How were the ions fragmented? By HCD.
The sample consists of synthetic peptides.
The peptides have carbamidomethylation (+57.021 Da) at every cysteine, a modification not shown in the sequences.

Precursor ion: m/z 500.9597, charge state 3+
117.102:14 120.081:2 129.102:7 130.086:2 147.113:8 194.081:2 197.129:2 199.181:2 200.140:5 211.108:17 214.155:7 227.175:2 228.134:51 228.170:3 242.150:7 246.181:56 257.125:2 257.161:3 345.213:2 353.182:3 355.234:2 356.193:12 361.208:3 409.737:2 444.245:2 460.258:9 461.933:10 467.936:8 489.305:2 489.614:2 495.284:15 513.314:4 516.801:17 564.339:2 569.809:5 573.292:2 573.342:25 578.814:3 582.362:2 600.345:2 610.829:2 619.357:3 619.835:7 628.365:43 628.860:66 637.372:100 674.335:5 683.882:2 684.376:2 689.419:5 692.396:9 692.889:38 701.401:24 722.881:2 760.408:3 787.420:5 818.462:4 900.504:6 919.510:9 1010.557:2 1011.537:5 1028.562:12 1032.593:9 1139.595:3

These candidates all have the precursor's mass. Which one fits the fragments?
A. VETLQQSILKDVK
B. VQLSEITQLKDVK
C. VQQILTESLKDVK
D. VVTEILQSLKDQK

C, i.e. VQQILTESLKDVK.

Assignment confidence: confident
Peak identities:
| m/z | ion |
|---|---|
| 637.372 | y11++ |
| 628.860 | y11-NH3++ |
| 246.181 | y2+ |
| 228.134 | b2+ |
| 628.365 | y11-H2O++ |
| 692.889 | y12-NH3++ |
| 573.342 | y10++ |
| 701.401 | y12++ |
| 211.108 | b2-NH3+ |
| 516.801 | y9++ |
| 495.284 | prec-NH3+++ |
| 356.193 | b3+ |
| 1032.593 | y9+ |
| 460.258 | y8++ |
| 692.396 | y12-H2O++ |
| 919.510 | y8+ |
| 467.936 | y12+++ |
| 147.113 | y1+ |
| 619.835 | b11-NH3++ |
| 242.150 | internal QI |
| 214.155 | internal QI-CO |
| 129.102 | y1-H2O+ |
| 200.140 | a2+ |
| 689.419 | y6+ |
| 818.462 | y7+ |
| 228.170 | y2-H2O+ |
| 361.208 | y3+ |
| 355.234 | internal QIL |
| 345.213 | y6++ |
| 257.125 | internal QQ |
| 409.737 | y7++ |
| 582.362 | b5+ |
| 199.181 | internal IL-CO |
| 564.339 | y10-H2O++ |
| 227.175 | internal IL |
| 489.305 | y4+ |
| 444.245 | internal SLKD |
| 130.086 | y1-NH3+ |